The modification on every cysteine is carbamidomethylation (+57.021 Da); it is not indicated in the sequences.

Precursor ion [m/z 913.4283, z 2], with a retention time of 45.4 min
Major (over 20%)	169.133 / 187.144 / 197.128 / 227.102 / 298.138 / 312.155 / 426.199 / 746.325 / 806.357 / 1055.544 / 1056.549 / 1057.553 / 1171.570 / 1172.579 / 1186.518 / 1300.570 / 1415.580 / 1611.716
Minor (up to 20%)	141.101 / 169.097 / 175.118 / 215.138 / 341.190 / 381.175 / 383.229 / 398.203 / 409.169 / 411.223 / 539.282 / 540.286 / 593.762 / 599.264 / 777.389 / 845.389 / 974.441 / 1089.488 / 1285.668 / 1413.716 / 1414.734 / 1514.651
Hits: {"TIPVDNPDEVFCYTR": "99%"}
Modified residues: only the fixed ones
Chemical formula: C80H120N20O27S
Error: +3.7 ppm
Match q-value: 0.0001
Source protein: Aldehyde dehydrogenase (TGGT1_222160, S7VZX7)
Residues: 131-145
Taxon: Toxoplasma gondii
Measured neutral mass: 1824.842 Da
Order taken from the database: T1-I2, C12-T14
Assigned peaks: 175.118 (y1+), 187.144 (a2+), 197.128 (b2-H2O+), 215.138 (b2+), 312.155 (int. PVD), 426.199 (int. PVDN), 593.762 (y9++), 599.264 (y4+), 746.325 (y5+), 806.357 (y13++), 845.389 (y6+), 974.441 (y7+), 1089.488 (y8+), 1186.518 (y9+), 1300.570 (y10+), 1415.580 (y11+), 1514.651 (y12+), 1611.716 (y13+)

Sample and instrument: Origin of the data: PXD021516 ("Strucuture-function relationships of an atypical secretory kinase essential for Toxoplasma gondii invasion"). The sample was obtained from Toxoplasma gondii GT1. The enzyme used for digestion was trypsin. Analysis was carried out on Q Exactive Plus.